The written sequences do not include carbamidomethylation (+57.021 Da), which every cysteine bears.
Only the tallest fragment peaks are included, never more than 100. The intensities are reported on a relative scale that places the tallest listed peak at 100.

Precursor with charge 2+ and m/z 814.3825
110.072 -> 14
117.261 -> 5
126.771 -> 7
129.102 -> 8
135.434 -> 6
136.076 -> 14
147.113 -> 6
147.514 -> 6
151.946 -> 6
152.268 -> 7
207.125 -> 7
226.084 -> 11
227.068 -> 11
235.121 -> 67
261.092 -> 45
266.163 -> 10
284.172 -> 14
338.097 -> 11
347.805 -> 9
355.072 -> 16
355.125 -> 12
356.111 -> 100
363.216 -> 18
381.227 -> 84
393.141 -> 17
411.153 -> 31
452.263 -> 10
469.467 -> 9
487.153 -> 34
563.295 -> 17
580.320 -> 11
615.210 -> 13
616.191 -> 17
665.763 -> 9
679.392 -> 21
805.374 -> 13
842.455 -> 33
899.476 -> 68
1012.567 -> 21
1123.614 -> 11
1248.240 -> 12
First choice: [Gln->pyro-Glu]-QDEMELGYVQAPHK
Chance of being right: 0.90
Next best: none
Error: +9.6 ppm | Cleavages seen: 12 of 13 | Taxon: Homo sapiens | Order not shown by the fragments: Q1-D2
What each peak is:
356.111 b3
381.227 y3
899.476 y8
235.121 internal PH
261.092 internal EM
487.153 b4
842.455 y7
679.392 y6
1012.567 y9
363.216 y3-H2O
616.191 b5
563.295 y5-NH3
136.076 immonium Y
110.072 immonium H
284.172 y2
805.374 precursor-H2O²⁺
338.097 b3-H2O
227.068 b2
580.320 y5
266.163 y2-H2O
452.263 y4
129.102 y1-H2O
207.125 internal PH-CO
147.113 y1

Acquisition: The sample derives from Homo sapiens. How were the ions fragmented? By HCD.